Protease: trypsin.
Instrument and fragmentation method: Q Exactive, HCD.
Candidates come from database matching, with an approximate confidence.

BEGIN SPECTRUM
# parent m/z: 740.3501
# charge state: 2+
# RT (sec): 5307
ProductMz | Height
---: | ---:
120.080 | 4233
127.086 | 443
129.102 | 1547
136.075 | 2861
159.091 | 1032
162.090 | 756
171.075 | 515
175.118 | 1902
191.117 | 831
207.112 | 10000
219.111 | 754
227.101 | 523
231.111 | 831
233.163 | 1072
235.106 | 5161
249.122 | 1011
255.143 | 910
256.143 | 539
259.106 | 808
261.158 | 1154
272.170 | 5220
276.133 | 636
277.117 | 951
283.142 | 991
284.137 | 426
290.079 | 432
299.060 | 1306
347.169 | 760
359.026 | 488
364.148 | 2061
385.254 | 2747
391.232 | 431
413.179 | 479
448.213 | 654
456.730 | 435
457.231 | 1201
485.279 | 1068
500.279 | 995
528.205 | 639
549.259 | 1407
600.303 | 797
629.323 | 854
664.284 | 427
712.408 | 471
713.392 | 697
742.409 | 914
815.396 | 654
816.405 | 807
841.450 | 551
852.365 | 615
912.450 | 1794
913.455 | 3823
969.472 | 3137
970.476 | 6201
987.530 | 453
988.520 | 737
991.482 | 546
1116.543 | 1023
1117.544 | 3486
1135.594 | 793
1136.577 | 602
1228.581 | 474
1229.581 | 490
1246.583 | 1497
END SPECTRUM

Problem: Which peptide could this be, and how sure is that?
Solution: SFEFGPWEDIPR
Confidence: high, 99%
Alternatives: nothing close

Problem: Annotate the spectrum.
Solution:
120.080 imm(F)
159.091 imm(W)
175.118 y1
207.112 a2
235.106 b2
249.122 internal FE-CO
255.143 y2-NH3
256.143 internal PW-CO
259.106 internal FE-H2O
272.170 y2
277.117 internal FE
284.137 internal PW
364.148 b3
385.254 y3
413.179 internal PWE
448.213 y7-NH3^2
456.730 y7^2
500.279 y4
528.205 internal PWED
629.323 y5
815.396 y6
912.450 y7
969.472 y8
1116.543 y9

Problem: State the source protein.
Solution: Dolichyl-diphosphooligosaccharide--protein glycosyltransferase subunit 1 (OST1, P41543), residues 202 to 213.

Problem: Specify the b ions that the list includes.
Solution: b2 and b3.